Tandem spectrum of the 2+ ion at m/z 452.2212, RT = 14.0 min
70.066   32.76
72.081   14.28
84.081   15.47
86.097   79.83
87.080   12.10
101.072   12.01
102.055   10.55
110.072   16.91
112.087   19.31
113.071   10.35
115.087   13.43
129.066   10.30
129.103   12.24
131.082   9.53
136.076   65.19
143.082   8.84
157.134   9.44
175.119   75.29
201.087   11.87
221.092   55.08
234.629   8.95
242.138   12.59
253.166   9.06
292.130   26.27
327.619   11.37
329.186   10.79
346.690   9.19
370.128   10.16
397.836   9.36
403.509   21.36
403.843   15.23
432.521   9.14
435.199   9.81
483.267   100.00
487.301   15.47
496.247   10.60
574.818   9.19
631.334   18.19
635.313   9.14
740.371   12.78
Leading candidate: YGAEPGPGR - 0.99
Chemical formula: C39H58N12O13
Precursor mass error: +3.6 ppm
Matched intensity: 53%
Bond coverage: 5 of 8
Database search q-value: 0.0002
From protein: Methyltransferase type 12 (FRAAL1806, Q0RPS3)
Protein positions: 136-144
Observed mass: 902.428 Da
Peak labels:
  70.066 immonium P
  101.072 int. GA-CO
  102.055 immonium E
  112.087 immonium R-NH3
  129.066 int. GA
  136.076 immonium Y
  175.119 y1
  201.087 int. AE
  221.092 b2
  242.138 y5^2
  292.130 b3
  483.267 y5
  740.371 y8

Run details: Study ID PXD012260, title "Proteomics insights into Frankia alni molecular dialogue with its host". The sample originates from Frankia alni ACN14a. Conditions of this sample: strain: ACN14a. The sample was digested using trypsin. Which instrument? Q Exactive.